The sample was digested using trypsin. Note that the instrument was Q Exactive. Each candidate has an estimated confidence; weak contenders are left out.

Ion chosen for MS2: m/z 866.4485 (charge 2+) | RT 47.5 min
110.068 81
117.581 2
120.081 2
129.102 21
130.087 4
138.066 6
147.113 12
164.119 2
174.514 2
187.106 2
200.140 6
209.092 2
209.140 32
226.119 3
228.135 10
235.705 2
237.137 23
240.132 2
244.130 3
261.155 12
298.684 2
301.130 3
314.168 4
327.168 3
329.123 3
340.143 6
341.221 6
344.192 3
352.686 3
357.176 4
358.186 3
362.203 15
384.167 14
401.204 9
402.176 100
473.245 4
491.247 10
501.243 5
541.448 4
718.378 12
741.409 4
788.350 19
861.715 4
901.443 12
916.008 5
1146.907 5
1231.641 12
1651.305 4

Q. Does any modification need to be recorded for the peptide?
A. No modification to report.

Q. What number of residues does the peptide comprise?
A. Residues: 15.

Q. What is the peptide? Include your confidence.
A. TYHVSAELINIETNK
Estimated probability: 99%

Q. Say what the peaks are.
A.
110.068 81 ?
117.581 2 ?
120.081 2 ?
129.102 21 y1-18
130.087 4 y1-17
138.066 6 ?
147.113 12 y1
164.119 2 ?
174.514 2 ?
187.106 2 int. VS
200.140 6 int. IN-28
209.092 2 ?
209.140 32 int. HV-28
226.119 3 ?
228.135 10 int. IN
235.705 2 ?
237.137 23 int. HV
240.132 2 ?
244.130 3 y2-17
261.155 12 y2
298.684 2 ?
301.130 3 int. YH
314.168 4 ?
327.168 3 ?
329.123 3 ?
340.143 6 ?
341.221 6 ?
344.192 3 y3-18
352.686 3 ?
357.176 4 int. NIE
358.186 3 ?
362.203 15 y3
384.167 14 b3-18
401.204 9 int. SAEL
402.176 100 b3
473.245 4 ?
491.247 10 y4
501.243 5 b4
541.448 4 ?
718.378 12 y6
741.409 4 ?
788.350 19 b7
861.715 4 ?
901.443 12 b8
916.008 5 ?
1146.907 5 ?
1231.641 12 y11
1651.305 4 ?

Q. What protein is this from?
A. Penicillin-binding protein activator LpoB (FUT82_13795, A0AAE6M7N8, Treponema phagedenis), residues 167 to 181; number of other genes with the same peptide: 1.

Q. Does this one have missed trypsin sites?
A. Missed sites: 0.

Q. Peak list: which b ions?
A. b3, b4, b7 and b8.

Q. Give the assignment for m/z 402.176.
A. At m/z 402.176 the ion is b3, which denotes the first 3 residues (TYH), charge 1+.